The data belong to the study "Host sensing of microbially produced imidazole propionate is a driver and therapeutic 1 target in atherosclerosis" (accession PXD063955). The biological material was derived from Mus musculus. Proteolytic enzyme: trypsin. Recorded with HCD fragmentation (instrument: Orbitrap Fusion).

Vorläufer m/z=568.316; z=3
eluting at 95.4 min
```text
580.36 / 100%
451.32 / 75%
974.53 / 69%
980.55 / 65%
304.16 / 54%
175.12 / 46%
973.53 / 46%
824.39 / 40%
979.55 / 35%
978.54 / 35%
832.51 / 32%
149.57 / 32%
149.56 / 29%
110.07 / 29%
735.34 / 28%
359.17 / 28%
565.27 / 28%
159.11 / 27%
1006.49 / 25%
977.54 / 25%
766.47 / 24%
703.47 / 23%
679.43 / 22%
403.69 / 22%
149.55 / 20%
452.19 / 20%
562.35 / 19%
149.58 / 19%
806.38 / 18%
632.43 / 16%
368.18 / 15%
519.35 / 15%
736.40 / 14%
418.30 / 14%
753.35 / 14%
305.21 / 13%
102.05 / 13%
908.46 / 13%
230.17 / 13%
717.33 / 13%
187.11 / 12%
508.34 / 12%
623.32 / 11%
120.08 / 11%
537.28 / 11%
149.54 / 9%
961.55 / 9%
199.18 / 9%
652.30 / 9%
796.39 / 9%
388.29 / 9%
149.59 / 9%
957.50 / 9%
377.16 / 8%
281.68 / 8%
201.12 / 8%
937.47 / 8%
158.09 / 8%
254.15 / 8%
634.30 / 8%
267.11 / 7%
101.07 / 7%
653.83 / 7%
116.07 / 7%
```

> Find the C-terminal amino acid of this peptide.
K = lysine.

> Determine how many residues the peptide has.
Residues: 13.

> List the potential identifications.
{"HEQGLSTALSVEK[TMTpro]": 0.99}

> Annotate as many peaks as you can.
{"y_1": 451.32, "y_2": 580.36, "y_3": 679.43, "y_4": 766.47, "b_2": 267.11, "b_4": 452.19, "b_5": 565.27, "b_6": 652.30, "b_7": 753.35, "b_8": 824.39, "b_9": 937.47, "y_2-H2O": 562.35, "y_2-H2O++": 281.68, "b_3-H2O": 377.16, "b_6-H2O": 634.30, "b_7-H2O": 735.34, "b_7-H2O++": 368.18, "b_8-H2O": 806.38, "b_8-H2O++": 403.69, "b_10-H2O": 1006.49, "a_5": 537.28, "a_8": 796.39, "immonium Q": 101.07, "immonium E": 102.05, "immonium H": 110.07, "intact tag": 305.21}